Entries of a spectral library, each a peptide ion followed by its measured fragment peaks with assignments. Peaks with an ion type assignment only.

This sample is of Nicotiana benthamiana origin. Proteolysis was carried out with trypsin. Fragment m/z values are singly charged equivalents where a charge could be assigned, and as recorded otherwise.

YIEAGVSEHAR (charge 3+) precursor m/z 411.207
102.055 [9] <imm(E)>
110.071 [9] <imm(H)>
129.102 [41] <GV-CO internal>
136.076 [100] <imm(Y)>
157.097 [11] <GV internal>
175.119 [19] <y1>
246.156 [8] <y2>
249.159 [53] <a2>
277.155 [9] <b2>
383.215 [13] <y3>
512.257 [11] <y4>
599.289 [83] <y5>
698.358 [12] <y6>
755.379 [41] <y7>
826.416 [34] <y8>
937.447 [33] <y9-H2O>
955.457 [9] <y9>
Reliability: 0.99

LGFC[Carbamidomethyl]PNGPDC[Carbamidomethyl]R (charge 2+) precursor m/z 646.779
120.081 [33] <imm(F)>
133.043 [13] <imm(C(cam))>
171.113 [16] <b2>
175.119 [11] <y1>
318.181 [8] <b3>
335.150 [16] <y2>
604.251 [9] <y5>
718.292 [7] <y6>
815.345 [100] <y7>
975.374 [24] <y8>
1179.461 [7] <y10>
Reliability: 0.99

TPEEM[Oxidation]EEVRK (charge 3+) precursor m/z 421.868
102.055 [27] <imm(E)>
129.102 [43] <y1-H2O>
147.113 [18] <y1>
171.113 [15] <a2>
199.108 [17] <b2>
807.403 [18] <y6>
936.444 [17] <y7>
1047.477 [33] <y8-H2O>
1065.488 [37] <y8>
1098.538 [38] <y9-CH4SO>
1162.541 [100] <y9>
Reliability: 0.99

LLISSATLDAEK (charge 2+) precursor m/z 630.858
129.102 [16] <y1-H2O>
147.113 [7] <y1>
173.128 [32] <IS-CO internal>
199.180 [81] <a2>
201.123 [28] <IS internal>
227.175 [74] <b2>
229.118 [10] <LD internal>
347.192 [8] <y3>
462.220 [10] <y4>
676.350 [14] <y6>
747.388 [16] <y7>
834.420 [34] <y8>
903.441 [7] <y9-H2O>
921.452 [100] <y9>
1016.525 [7] <y10-H2O>
1034.536 [84] <y10>
1147.622 [9] <y11>
Reliability: 0.99

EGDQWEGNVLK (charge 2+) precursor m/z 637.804
101.071 [24] <imm(Q)>
102.055 [23] <a1>
129.102 [59] <y1-H2O>
130.086 [29] <y1-NH3>
147.113 [67] <y1>
260.197 [31] <y2>
284.087 [25] <b3-H2O>
301.114 [48] <GDQ internal>
412.146 [23] <b4-H2O>
530.329 [65] <y5>
659.372 [80] <y6>
845.450 [100] <y7>
955.491 [14] <y8-H2O>
956.481 [22] <y8-NH3>
Reliability: 0.99